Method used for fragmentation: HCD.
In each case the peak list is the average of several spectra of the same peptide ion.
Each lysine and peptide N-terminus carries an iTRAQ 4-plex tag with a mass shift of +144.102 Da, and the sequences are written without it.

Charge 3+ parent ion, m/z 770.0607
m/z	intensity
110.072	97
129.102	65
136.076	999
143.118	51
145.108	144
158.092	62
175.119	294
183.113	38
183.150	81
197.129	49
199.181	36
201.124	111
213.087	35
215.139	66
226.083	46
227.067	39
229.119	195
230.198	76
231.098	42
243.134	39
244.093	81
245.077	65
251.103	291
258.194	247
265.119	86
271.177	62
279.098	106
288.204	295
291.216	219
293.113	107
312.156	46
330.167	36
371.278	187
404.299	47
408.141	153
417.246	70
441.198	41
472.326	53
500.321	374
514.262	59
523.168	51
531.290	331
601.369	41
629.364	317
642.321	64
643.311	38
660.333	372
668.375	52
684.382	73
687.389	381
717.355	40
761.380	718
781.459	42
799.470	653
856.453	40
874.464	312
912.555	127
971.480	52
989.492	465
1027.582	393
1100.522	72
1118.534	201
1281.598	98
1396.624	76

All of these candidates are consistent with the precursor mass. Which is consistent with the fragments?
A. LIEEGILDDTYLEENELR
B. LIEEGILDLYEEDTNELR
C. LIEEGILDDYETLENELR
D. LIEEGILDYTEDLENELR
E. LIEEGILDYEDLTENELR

Selected: E, LIEEGILDYEDLTENELR. The b and y ions that match come to 14 for A, 13 for B, 15 for C, 15 for D and 18 for E.

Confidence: 99%
Interpreted peaks:
136.076,Y immonium
145.108,intact tag
158.092,y1-NH3
175.119,y1
197.129,internal LT-H2O
201.124,internal LD-CO
213.087,internal TE-H2O
215.139,internal LT
226.083,internal EN-H2O
227.067,internal ED-H2O
229.119,internal LD
230.198,a1
231.098,internal TE
243.134,internal IE
244.093,internal EN
245.077,internal ED
251.103,internal DY-CO
258.194,b1
265.119,internal YE-CO
271.177,y2-NH3
279.098,internal DY
288.204,y2
293.113,internal YE
312.156,internal DLT-H2O
330.167,internal DLT
371.278,b2
408.141,internal DYE
417.246,y3
472.326,a3
500.321,b3
514.262,y4-NH3
523.168,internal DYED
531.290,y4
601.369,a4
629.364,b4
642.321,y5-H2O
643.311,y5-NH3
660.333,y5
668.375,b5-H2O
761.380,y6
781.459,b6-H2O
799.470,b6
856.453,y7-H2O
874.464,y7
912.555,b7
971.480,y8-H2O
989.492,y8
1027.582,b8
1100.522,y9-H2O
1118.534,y9
1281.598,y10
1396.624,y11